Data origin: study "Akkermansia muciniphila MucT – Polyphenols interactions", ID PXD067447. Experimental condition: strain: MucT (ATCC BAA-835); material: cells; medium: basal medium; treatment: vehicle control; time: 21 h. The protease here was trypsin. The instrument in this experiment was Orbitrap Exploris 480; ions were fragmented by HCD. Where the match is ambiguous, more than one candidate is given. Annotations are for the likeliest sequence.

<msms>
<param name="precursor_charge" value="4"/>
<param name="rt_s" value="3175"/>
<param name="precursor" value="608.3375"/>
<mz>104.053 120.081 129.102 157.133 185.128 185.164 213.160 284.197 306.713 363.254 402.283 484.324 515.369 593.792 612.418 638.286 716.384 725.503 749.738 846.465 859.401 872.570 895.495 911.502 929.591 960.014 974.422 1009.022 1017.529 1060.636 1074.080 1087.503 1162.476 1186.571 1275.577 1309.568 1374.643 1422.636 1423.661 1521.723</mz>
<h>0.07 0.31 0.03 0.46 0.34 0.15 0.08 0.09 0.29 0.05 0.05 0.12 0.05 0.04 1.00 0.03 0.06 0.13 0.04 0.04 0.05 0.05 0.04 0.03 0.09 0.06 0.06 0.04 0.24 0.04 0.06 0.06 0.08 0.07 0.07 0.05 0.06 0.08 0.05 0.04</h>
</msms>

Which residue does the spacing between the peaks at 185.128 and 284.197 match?
The step is 99.069; valine (V) has residue mass 99.068 and matches it.

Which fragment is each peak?
M immonium = 104.053, F immonium = 120.081, y1-H2O = 129.102, a2 = 157.133, b2 = 185.128, internal LV-CO = 185.164, internal LV = 213.160, b3 = 284.197, y5^2 = 306.713, y6^2 = 363.254, y3 = 402.283, y4 = 515.369, y5 = 612.418, y18^3 = 716.384, y6 = 725.503, y7 = 872.570, y15^2 = 895.495, y8 = 929.591, y16^2 = 960.014, y17-NH3^2 = 1009.022, y17^2 = 1017.529, y9 = 1060.636, y18^2 = 1074.080

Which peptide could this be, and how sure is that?
#1 ALVLDEVDRMLDMGFLPIVRK, 0.99

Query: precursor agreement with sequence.
theoretical_mz=608.3366; error=+1.4 ppm.

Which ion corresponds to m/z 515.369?
The ion y4 gives the peak at m/z 515.369; it corresponds to the last 4 residues (IVRK), charge 1+.

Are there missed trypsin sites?
Cleavage did not occur after R9 and R20; the total is 2.

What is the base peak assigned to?
It is y5 at m/z 612.418: the last 5 residues (PIVRK), charge 1+.